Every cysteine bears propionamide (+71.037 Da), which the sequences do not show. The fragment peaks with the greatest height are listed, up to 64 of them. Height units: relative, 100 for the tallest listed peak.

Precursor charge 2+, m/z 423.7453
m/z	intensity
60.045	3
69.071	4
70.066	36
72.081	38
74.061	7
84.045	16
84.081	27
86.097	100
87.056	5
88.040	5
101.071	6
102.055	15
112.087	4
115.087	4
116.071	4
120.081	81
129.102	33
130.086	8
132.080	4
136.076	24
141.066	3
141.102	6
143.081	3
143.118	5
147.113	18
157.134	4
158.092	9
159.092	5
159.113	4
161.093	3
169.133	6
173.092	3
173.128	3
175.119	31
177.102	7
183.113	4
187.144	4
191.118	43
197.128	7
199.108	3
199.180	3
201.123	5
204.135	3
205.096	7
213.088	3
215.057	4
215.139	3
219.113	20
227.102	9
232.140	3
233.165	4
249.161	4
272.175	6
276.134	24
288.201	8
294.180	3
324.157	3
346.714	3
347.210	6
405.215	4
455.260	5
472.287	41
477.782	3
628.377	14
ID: AFGVPSIR
Posterior probability: 95%
Error: +0.1 ppm
Explained intensity: 63%
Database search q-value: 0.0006
Marked peaks: 175.12 -> y1, 288.20 -> y2, 472.29 -> y4, 628.38 -> y6, 219.11 -> b2, 276.13 -> b3, 158.09 -> y1-NH3, 455.26 -> y4-NH3, 191.12 -> a2, 169.13 -> int VP-CO, 173.13 -> int SI-CO, 177.10 -> int FG-CO, 183.11 -> int SI-H2O, 197.13 -> int VP, 201.12 -> int SI, 205.10 -> int FG, 60.05 -> immonium S, 70.07 -> immonium P, 72.08 -> immonium V, 86.10 -> immonium L/I, 112.09 -> immonium R-NH3, 120.08 -> immonium F

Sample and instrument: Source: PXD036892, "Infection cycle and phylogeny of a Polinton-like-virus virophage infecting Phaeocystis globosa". Experimental condition: method: Q Exactive HF. Digested with trypsin. These are HCD spectra.